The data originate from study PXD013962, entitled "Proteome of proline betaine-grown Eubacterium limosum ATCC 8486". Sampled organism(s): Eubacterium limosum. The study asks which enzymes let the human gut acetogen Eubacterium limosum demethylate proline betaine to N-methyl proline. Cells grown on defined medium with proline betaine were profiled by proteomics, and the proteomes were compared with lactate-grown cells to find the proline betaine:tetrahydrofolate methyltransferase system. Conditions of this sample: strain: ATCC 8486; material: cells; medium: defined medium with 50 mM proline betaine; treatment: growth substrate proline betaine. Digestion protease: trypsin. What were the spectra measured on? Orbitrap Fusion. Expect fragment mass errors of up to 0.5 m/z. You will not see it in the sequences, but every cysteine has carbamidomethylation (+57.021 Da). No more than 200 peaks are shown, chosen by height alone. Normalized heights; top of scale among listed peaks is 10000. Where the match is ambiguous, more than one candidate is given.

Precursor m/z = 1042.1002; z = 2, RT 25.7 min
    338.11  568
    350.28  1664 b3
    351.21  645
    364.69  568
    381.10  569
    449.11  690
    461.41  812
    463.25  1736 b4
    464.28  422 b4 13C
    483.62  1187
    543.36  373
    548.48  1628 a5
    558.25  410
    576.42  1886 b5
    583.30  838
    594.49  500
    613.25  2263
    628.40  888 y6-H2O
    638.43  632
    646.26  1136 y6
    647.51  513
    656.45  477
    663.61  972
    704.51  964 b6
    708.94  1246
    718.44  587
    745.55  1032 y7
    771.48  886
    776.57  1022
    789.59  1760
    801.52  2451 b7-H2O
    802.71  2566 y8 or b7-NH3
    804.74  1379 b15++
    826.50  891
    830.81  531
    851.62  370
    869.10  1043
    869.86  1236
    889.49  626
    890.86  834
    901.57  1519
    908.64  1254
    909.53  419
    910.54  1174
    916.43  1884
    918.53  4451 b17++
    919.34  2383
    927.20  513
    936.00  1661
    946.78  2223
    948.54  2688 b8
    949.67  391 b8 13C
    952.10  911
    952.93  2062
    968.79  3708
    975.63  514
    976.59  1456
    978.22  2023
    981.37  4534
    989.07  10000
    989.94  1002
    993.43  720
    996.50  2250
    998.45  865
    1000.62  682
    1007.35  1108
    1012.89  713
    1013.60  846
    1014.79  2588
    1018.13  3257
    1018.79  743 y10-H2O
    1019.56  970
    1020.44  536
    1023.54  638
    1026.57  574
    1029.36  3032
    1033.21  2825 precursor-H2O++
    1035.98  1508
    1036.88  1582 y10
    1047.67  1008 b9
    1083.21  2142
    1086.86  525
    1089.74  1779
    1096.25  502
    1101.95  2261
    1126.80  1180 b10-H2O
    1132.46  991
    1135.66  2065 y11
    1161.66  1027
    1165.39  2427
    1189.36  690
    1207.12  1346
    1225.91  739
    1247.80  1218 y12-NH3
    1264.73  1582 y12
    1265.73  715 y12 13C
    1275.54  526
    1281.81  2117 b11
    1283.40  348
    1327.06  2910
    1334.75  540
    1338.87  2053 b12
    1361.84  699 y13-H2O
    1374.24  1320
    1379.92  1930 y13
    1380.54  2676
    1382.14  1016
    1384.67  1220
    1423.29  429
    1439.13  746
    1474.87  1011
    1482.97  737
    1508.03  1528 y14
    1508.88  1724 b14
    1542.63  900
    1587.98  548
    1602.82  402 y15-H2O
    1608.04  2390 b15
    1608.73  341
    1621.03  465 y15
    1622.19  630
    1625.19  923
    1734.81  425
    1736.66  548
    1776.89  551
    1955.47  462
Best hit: VLHLLKDEVPHGVAVEVTK (very strong, 99%)
Modified residues: none; Molecular formula: C95H159N25O27; Calculated monoisotopic mass: 2082.1837 Da; Precursor mass error: +1.0 ppm; Explained intensity: 31%; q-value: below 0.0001